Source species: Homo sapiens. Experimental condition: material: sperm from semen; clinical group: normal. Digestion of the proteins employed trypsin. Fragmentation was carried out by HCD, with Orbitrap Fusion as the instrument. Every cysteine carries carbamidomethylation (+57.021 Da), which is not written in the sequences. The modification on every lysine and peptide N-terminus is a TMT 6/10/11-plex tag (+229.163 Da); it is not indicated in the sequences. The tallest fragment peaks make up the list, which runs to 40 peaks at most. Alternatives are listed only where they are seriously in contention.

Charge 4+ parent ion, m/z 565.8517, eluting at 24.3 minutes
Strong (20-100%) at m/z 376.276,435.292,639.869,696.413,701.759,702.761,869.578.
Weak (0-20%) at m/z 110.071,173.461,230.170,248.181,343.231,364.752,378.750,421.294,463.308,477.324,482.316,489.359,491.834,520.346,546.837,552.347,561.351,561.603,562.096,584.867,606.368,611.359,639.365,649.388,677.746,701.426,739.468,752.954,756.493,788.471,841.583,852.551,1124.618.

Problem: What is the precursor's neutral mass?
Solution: The expression (m/z − 1.00728) × 4 evaluates to 2259.378 Da.

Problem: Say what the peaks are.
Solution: y7++ 639.869; y8++ 696.413; b6++ 435.292; b6 869.578; y1 376.276; b7++ 491.834; intact tag 230.170; precursor-H2O++++ 561.351; b5-NH3 739.468; y5++ 546.837; y4++ 482.316; b5++ 378.750; y6++ 611.359; b5 756.493; y9++ 752.954; y2 477.324; b9++ 584.867; b6-NH3 852.551; y3 606.368; b8++ 520.346; y10++ 788.471; precursor-H2O++++ M+1 561.603; b10++ 649.388; a6 841.583; b4++ 343.231; b11+++ 552.347

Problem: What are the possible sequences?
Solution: RLVSALIGEEKETK (99%)